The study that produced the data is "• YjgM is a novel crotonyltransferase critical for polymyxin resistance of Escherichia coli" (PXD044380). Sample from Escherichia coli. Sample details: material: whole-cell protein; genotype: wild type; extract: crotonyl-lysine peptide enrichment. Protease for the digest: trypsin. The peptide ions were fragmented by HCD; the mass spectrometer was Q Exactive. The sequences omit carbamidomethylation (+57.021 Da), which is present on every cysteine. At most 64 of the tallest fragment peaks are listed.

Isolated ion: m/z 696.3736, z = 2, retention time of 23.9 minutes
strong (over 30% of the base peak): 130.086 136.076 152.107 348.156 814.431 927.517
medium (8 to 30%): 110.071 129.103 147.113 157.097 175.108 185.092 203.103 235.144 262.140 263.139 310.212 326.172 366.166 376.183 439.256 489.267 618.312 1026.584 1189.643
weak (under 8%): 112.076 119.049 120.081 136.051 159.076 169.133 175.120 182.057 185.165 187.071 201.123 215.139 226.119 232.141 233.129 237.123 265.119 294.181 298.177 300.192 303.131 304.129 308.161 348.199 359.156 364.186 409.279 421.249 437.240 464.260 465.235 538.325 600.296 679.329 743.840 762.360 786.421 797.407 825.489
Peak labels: 147.113: y(1); 262.140: y(2); 376.183: y(3); 489.267: y(4); 618.312: y(5); 814.431: y(6); 927.517: y(7); 464.260: y(7)++; 1026.584: y(8); 1189.643: y(9); 203.103: b(2); 366.166: b(3); 465.235: b(4); 129.103: y(1)-H2O; 130.086: y(1)-NH3; 359.156: y(3)-NH3; 600.296: y(5)-H2O; 797.407: y(6)-NH3; 185.092: b(2)-H2O; 348.156: b(3)-H2O; 175.108: a(2); 437.240: a(4); 235.144: YV-CO internal; 237.123: TY-CO internal; 263.139: YV internal; 265.119: TY internal; 298.177: K[Crotonyl]E-CO internal; 308.161: K[Crotonyl]E-H2O internal; 310.212: IK[Crotonyl] internal; 326.172: K[Crotonyl]E internal; 364.186: TYV internal; 409.279: VIK[Crotonyl] internal; 439.256: IK[Crotonyl]E internal; 538.325: VIK[Crotonyl]E internal; 136.076: imm(Y)
Peptide: TTYVIK[Crotonyl]ELNDK
How sure: 99%
Molecular formula: C63H102N14O21 | Calculated mass: 1390.7344 Da | Mass error: -1.3 ppm | Bond coverage: 9 of 10 | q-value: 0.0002 | Protein: D-galactose/methyl-galactoside binding periplasmic protein MglB (mglB, P0AEE5) | Residues whose order the peaks leave open: none